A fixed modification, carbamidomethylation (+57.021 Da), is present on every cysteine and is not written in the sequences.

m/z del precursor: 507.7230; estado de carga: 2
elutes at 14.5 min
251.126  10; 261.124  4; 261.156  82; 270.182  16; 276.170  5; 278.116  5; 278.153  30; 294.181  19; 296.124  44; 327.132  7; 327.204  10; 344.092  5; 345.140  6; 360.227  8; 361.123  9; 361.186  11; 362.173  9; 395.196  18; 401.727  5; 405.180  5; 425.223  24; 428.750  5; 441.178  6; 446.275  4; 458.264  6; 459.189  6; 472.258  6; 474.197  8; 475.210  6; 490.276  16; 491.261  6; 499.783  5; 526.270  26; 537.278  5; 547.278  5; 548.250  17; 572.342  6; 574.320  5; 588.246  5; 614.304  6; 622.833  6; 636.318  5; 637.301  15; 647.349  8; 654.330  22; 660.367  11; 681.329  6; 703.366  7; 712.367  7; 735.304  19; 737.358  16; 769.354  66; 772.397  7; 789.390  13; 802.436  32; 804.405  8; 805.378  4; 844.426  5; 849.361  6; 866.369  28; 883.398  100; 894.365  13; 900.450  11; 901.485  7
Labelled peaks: y(2) +MK at 278.153, y(3) +F at 425.223, y(4) +T at 526.270, y(5) +Q at 654.330, y(6) +D at 769.354, y(7) +N at 883.398, b(3) +MND at 361.123, y(2)-NH3 at 261.124, y(5)-H2O at 636.318, y(5)-NH3 at 637.301, y(7)-NH3 at 866.369, b(3)-NH3 at 344.092, internal DQT-H2O at 327.132, internal DQT at 345.140
Peptide candidates:
1. MNDQTFMK - 0.99
Monoisotopic mass: 1013.4310 Da | Explained intensity: 39% | Bond coverage: 6 of 7 | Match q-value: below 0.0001 | From protein: Phosphatidylserine decarboxylase proenzyme (psd, Q1D614) | Protein positions: 1-8

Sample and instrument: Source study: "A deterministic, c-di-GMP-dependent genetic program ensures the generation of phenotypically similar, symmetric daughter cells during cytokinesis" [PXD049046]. Material from Myxococcus xanthus was analysed. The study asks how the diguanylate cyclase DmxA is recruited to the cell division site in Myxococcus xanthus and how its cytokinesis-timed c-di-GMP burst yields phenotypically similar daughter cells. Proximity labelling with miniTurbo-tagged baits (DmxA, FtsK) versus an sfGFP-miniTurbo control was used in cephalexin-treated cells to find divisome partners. The sample: material: cells; treatment: biotin 100 µM and cephalexin 35 µg/ml; time: 4 h; medium: 1% CTT liquid medium; extract: streptavidin enrichment of biotinylated proteins, on-bead tryptic digest. The enzyme used for digestion was trypsin. Run on Orbitrap Exploris 480, fragmented with HCD.